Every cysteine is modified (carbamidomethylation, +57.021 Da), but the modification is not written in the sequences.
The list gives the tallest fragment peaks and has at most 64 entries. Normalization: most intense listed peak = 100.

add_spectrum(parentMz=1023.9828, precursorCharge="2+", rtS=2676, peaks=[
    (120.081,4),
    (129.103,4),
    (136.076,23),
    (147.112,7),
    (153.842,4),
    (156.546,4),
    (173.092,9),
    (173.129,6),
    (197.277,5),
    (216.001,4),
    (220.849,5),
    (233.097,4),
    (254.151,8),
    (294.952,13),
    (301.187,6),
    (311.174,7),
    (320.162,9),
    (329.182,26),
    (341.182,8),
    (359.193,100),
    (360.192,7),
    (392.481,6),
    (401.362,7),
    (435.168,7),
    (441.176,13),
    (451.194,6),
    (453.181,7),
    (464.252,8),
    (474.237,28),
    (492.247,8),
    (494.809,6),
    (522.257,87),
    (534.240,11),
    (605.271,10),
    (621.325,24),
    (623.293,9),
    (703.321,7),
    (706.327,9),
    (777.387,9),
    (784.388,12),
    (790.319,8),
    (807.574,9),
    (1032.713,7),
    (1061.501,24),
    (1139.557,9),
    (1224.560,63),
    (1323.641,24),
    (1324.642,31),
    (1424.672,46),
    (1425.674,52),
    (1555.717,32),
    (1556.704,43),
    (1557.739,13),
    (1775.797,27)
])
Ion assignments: 147.112 is y1, 359.193 is y3, 522.257 is y4, 621.325 is y5, 784.388 is y6, 1061.501 is y8, 1224.560 is y9, 1323.641 is y10, 1424.672 is y11, 1555.717 is y12, 1775.797 is y14, 173.092 is b2, 329.182 is b4, 492.247 is b5, 623.293 is b6, 129.103 is y1-H2O, 341.182 is y3-H2O, 254.151 is b3-H2O, 311.174 is b4-H2O, 474.237 is b5-H2O, 605.271 is b6-H2O, 706.327 is b7-H2O, 301.187 is a4, 464.252 is a5, 233.097 is internal MT, 320.162 is internal VGY, 360.192 is internal VYP, 441.176 is internal YNY, 453.181 is internal GYMT, 136.076 is immonium Y, 1324.642 is y10 13C, 1425.674 is y11 13C
Suggested sequence: ATVGYMTVYNYYVYPDK, 99%
PTMs: none
Precursor error: +3.2 ppm
From protein: Histone acetyltransferase type B catalytic subunit (HAT1, O14929)
Residues: 217-233
Protein's organism: Homo sapiens
Measured neutral mass: 2045.951 Da

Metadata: The sample analysed here came from Homo sapiens. Frag. method: HCD.